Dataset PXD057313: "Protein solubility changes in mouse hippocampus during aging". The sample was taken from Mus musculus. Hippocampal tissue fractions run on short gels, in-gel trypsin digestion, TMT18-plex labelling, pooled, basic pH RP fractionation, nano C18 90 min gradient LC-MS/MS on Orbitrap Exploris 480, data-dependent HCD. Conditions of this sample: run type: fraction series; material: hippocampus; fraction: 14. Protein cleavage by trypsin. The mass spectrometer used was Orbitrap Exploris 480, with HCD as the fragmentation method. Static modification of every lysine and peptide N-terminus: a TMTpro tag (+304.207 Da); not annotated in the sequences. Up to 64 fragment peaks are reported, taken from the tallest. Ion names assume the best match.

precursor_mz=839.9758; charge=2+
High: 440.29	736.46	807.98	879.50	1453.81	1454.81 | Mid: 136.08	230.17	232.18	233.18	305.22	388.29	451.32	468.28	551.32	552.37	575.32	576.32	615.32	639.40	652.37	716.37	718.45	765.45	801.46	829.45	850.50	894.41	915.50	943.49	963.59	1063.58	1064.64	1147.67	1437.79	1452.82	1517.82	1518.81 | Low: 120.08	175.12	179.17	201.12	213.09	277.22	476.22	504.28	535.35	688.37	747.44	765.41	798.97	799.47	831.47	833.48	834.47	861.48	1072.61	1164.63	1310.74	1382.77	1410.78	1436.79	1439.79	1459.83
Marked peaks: 136.08: imm. Y, 305.22: whole tag, 440.29: a1, 451.32: y1, 468.28: b1, 476.22: M[+15.9949]TLN internal, 535.35: y2-17, 551.32: b2-64, 552.37: y2, 615.32: b2, 639.40: y3, 652.37: b3-64, 688.37: a3, 716.37: b3, 718.45: y4-18, 736.46: y4, 765.45: b4-64, 801.46: a4, 807.98: prec-64^2, 829.45: b4, 831.47: prec-17^2, 833.48: y5-17, 834.47: y5-17 M+1, 850.50: y5, 879.50: b5-64, 915.50: a5, 943.49: b5, 963.59: y6, 1063.58: b7-64, 1064.64: y7, 1147.67: y8-64, 1164.63: b8-64
ID: YM[+15.9949]TLNPSTK
How sure: 99%
Modified residues: oxidation on M2 | Formula: C62[13C]14H125N13[15N]4O22S | Precursor mass error: +6.8 ppm | Explained intensity: 69% | Species: Mus musculus | Stretches of unproven order: none